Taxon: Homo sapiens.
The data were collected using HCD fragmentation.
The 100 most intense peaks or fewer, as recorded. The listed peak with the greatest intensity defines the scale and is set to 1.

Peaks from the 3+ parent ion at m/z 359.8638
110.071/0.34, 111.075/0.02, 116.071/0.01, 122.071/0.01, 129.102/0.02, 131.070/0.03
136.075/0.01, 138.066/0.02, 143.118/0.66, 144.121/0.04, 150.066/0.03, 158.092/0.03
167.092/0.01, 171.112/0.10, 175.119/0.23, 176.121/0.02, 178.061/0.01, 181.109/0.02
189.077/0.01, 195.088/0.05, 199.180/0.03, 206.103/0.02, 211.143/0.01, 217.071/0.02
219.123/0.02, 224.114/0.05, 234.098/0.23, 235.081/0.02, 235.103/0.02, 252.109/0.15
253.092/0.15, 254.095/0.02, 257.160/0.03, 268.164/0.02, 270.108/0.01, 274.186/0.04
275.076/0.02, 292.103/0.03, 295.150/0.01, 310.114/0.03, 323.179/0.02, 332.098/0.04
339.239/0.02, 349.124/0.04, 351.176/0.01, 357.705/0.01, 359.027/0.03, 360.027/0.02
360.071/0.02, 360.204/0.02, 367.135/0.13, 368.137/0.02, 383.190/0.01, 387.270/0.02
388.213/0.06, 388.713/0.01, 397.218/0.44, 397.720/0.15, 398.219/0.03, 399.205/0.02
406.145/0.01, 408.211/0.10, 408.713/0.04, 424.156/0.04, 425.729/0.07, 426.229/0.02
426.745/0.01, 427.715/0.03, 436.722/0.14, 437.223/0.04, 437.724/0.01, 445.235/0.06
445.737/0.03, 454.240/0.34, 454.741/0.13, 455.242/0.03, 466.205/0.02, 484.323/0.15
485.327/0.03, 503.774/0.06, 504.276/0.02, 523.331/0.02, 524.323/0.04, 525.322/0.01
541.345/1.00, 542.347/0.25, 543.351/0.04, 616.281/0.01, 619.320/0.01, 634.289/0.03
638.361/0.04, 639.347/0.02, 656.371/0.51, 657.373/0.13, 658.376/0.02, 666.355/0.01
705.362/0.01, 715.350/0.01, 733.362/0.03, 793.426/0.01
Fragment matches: 175.119 -> y1, 274.186 -> y2, 387.270 -> y3, 484.323 -> y4, 541.345 -> y5, 656.371 -> y6, 793.426 -> y7, 397.218 -> y7 2+, 425.729 -> y8 2+, 454.240 -> y9 2+, 503.774 -> y10 2+, 171.112 -> b2, 158.092 -> y1-NH3, 257.160 -> y2-NH3, 524.323 -> y5-NH3, 638.361 -> y6-H2O, 639.347 -> y6-NH3, 388.213 -> y7-H2O 2+, 445.235 -> y9-H2O 2+, 143.118 -> a2, 167.092 -> internal GH-CO, 195.088 -> internal GH, 211.143 -> internal PL, 252.109 -> internal GGH, 253.092 -> internal HD, 268.164 -> internal GPL, 270.108 -> internal DGP, 310.114 -> internal GHD, 351.176 -> internal VGGH, 367.135 -> internal GGHD, 383.190 -> internal DGPL, 110.071 -> imm H, 111.075 -> imm H M+1, 144.121 -> a2 M+1, 176.121 -> y1 M+1, 254.095 -> internal HD M+1, 368.137 -> internal GGHD M+1, 388.713 -> y7-H2O 2+ M+1, 397.720 -> y7 2+ M+1, 398.219 -> y7 2+ M+2, 426.229 -> y8 2+ M+1, 445.737 -> y9-H2O 2+ M+1, 454.741 -> y9 2+ M+1, 455.242 -> y9 2+ M+2, 485.327 -> y4 M+1, 504.276 -> y10 2+ M+1, 525.322 -> y5-NH3 M+1, 542.347 -> y5 M+1, 543.351 -> y5 M+2, 657.373 -> y6 M+1, 658.376 -> y6 M+2
Candidates, best first:
  AVGGHDGPLVR: very strong
Explained intensity: 80%; Bonds covered: 10 of 10; Protein's organism: Homo sapiens; Observed mass: 1076.570 Da